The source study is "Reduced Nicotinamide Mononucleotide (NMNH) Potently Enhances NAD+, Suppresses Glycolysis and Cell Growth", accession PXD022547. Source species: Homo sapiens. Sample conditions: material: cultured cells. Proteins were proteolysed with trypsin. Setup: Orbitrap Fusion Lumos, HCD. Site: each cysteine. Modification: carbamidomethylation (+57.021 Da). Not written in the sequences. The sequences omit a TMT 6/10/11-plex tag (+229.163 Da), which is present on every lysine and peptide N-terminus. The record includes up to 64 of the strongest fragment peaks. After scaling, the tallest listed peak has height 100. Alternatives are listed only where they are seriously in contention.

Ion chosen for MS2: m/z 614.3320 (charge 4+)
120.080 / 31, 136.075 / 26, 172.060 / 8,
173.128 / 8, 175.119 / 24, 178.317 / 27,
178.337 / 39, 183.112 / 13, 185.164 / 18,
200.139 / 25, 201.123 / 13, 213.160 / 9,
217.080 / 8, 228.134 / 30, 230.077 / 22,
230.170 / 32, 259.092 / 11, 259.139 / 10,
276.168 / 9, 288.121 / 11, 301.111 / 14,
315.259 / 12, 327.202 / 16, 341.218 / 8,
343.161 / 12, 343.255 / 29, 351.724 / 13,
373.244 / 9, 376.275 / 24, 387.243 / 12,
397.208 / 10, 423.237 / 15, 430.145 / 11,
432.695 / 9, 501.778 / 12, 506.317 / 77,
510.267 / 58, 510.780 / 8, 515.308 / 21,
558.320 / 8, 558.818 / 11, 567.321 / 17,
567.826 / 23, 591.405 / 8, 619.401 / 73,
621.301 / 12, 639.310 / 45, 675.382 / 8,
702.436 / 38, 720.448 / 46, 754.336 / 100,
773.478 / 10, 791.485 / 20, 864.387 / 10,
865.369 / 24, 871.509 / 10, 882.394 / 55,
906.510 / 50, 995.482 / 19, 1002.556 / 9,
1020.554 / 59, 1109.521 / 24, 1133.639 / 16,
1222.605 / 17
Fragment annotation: 175.12 y1 | 276.17 y2 | 423.24 y3 | 510.27 y4 | 639.31 y5 | 754.34 y6 | 882.39 y7 | 995.48 y8 | 1109.52 y9 | 1222.61 y10 | 343.26 b1 | 506.32 b2 | 619.40 b3 | 720.45 b4 | 791.49 b5 | 906.51 b6 | 1020.55 b7 | 1133.64 b8 | 259.14 y2-NH3 | 621.30 y5-H2O | 864.39 y7-H2O | 865.37 y7-NH3 | 432.70 y7-H2O^2+ | 702.44 b4-H2O | 773.48 b5-H2O | 315.26 a1 | 591.41 a3 | 185.16 int. LV-CO | 200.14 int. NL-CO | 213.16 int. LV | 217.08 int. ES | 228.13 int. NL | 230.08 int. DN | 288.12 int. TAD | 327.20 int. NLV | 341.22 int. LNL | 343.16 int. DNL | 120.08 Imm-F | 136.08 Imm-Y | 230.17 cleaved tag
Putative peptide: IYLTADNLVLNLQDESFTR (99%)
Theoretical neutral mass: 2453.3005 Da; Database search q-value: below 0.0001; Source protein: Prohibitin-2 (PHB2, Q99623); Position in protein: 271-289; Organism: Homo sapiens